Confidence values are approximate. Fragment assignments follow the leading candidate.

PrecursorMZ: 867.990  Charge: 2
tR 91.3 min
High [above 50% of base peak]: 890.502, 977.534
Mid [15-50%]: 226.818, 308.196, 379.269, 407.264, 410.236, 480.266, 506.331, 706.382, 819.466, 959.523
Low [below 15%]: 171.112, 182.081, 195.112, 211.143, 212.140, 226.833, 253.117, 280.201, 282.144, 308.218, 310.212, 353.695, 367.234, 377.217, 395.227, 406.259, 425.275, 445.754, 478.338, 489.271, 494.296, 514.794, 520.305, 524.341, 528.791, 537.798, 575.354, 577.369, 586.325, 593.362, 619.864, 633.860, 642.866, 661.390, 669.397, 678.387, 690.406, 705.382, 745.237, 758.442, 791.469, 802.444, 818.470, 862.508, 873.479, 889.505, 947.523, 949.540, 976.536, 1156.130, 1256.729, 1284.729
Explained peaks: internal VA = 171.112; y1 = 182.081; internal PP = 195.112; internal PL = 211.143; y2 = 253.117; internal SPP = 282.144; internal PPL = 308.196; internal PLV = 310.212; internal SPPL = 395.227; b1 = 406.259; internal PPLV = 407.264; internal PPLVV = 506.331; b2 = 520.305; internal PPLVVA = 577.369; y6 = 661.390; a3 = 678.387; b3 = 706.382; y7 = 758.442; a4 = 791.469; b4-NH3 = 802.444; b4 = 819.466; a5 = 862.508; b5-NH3 = 873.479; b5 = 890.502; a6 = 949.540; b6-H2O = 959.523; b6 = 977.534; a9 = 1256.729; b9 = 1284.729
Sequence: [+304.2071]-TNWLASPPLVVAY
Confidence: 99%
Close rivals: none
Molecular formula: C77[13C]7H128N16[15N]2O21 | Calculated monoisotopic mass: 1733.9677 Da | Intensity explained: 70% | Bond coverage: 10 of 12 | Specificity: one end was not made by the enzyme | Stretches of unproven order: P8-L9

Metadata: Digestion was done with trypsin. The spectra were recorded on Orbitrap Fusion Lumos.